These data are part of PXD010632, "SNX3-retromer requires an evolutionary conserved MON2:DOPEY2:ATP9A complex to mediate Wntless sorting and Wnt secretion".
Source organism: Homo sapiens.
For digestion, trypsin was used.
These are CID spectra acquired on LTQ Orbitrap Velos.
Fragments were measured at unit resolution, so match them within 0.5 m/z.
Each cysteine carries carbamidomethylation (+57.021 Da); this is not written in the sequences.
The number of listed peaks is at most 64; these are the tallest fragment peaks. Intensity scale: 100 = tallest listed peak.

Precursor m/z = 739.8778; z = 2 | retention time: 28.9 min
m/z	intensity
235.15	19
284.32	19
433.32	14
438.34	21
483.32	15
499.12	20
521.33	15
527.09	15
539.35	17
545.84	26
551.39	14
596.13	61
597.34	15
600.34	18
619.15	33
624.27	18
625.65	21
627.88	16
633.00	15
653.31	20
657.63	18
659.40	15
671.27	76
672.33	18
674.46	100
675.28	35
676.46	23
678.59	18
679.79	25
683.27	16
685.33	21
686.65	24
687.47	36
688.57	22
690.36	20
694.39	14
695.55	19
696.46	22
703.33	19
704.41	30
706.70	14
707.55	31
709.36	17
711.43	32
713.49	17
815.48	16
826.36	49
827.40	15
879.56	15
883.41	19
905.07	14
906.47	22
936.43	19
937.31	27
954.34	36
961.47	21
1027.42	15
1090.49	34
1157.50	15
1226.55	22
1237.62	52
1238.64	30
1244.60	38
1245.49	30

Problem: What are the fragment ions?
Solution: 284.32 [y2]; 438.34 [y4]; 521.33 [y5-H2O or b9^2]; 539.35 [y5]; 545.84 [y10^2]; 596.13 [y6]; 619.15 [y11^2]; 653.31 [b5]; 683.27 [y12^2]; 694.39 [y7-NH3]; 711.43 [y7]; 826.36 [y8]; 827.40 [y8 M+1]; 883.41 [b7]; 936.43 [y9-H2O]; 954.34 [y9]; 1090.49 [y10]; 1237.62 [y11]; 1238.64 [y11 M+1]

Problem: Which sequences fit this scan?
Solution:
1. IQFK[Label:13C(6)15N(2)]QDDGTGPEK[Label:13C(6)15N(2)]	99%

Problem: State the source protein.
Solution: Far upstream element-binding protein 2 (KHSRP, Q92945), residues 356 to 368.

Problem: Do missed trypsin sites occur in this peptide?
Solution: None.